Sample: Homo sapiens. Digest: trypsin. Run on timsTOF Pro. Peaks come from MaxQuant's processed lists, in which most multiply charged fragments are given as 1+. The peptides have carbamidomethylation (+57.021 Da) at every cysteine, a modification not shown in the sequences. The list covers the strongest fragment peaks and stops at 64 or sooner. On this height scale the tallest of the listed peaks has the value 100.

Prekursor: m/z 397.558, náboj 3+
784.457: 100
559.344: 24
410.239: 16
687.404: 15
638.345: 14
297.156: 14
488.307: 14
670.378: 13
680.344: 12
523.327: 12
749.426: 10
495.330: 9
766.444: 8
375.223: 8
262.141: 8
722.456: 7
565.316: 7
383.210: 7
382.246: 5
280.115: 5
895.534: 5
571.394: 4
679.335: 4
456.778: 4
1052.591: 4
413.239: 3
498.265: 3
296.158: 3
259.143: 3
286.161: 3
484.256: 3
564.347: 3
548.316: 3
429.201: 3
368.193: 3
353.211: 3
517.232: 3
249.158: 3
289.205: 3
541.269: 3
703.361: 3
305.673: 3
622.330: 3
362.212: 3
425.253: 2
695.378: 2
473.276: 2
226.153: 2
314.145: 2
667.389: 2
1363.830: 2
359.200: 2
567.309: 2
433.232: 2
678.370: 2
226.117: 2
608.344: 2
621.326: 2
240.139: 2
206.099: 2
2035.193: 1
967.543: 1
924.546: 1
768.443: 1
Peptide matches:
  MFKPQALLDK (almost certain)
Modified residues: none; Formula: C55H91N13O14S; Explained intensity: 59%; Cleavages seen: 7 of 9; Species: Homo sapiens; Precursor neutral mass: 1189.652 Da; Order not fixed by the main ion series: M1-F2, D9-K10
Fragment ions:
226.117	int(PQ)
226.153	int(KP)
262.141	y2
297.156	int(PQA)
375.223	y3
410.239	int(PQAL)
413.239	int(ALLD)
425.253	int(KPQA)
456.778	y8 2+
488.307	y4
523.327	int(PQALL)
559.344	y5
670.378	y6-NH3
687.404	y6
703.361	b6
766.444	y7-H2O
784.457	y7